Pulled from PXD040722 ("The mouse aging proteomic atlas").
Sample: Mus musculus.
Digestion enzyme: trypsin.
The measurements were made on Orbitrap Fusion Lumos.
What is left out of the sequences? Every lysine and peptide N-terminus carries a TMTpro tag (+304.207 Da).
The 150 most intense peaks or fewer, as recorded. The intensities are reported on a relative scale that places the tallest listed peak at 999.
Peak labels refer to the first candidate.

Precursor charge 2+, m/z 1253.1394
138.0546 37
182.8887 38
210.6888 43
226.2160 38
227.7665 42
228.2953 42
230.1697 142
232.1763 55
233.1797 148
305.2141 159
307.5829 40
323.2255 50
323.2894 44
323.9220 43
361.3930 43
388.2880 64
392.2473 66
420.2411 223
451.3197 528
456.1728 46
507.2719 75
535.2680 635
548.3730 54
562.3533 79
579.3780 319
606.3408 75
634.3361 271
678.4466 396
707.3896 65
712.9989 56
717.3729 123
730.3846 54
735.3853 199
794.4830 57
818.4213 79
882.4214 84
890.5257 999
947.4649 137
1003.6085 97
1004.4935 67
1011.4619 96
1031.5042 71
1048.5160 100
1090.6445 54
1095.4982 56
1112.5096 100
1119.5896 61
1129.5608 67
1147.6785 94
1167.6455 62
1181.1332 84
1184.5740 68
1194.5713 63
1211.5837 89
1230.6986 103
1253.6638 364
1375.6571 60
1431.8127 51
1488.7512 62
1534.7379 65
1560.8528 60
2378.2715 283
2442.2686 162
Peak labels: y1 +K = 451.32; y2 +Q = 579.38; y3 +V = 678.45; y5 +PD = 890.53; y6 +L = 1003.61; y7 +S = 1090.64; b1 +D = 420.24; b2 +D = 535.27; b3 +V = 634.34; b4 +T = 735.39; b5 +M[+15.9949] = 882.42; b6 +E = 1011.46; b7 +T = 1112.51; b8 +V = 1211.58; y2-NH3 = 562.35; y9-CH4SO = 1230.70; b4-H2O = 717.37; b5-CH4SO = 818.42; b6-CH4SO = 947.46; b7-CH4SO = 1048.52; a1 = 392.25; a2 = 507.27; a3 = 606.34; a4 = 707.39; intact tag = 305.21
Best hit: DDVTM[+15.9949]ETVM[+15.9949]GSLPDVQK
Confidence: confident, 99%
Runners-up: none found
Mods: oxidation on M5 and oxidation on M9; From protein: Polyunsaturated fatty acid lipoxygenase ALOX12 (Alox12, P39655); Organism: Mus musculus; Residues whose order the peaks leave open: M9-G10, P13-D14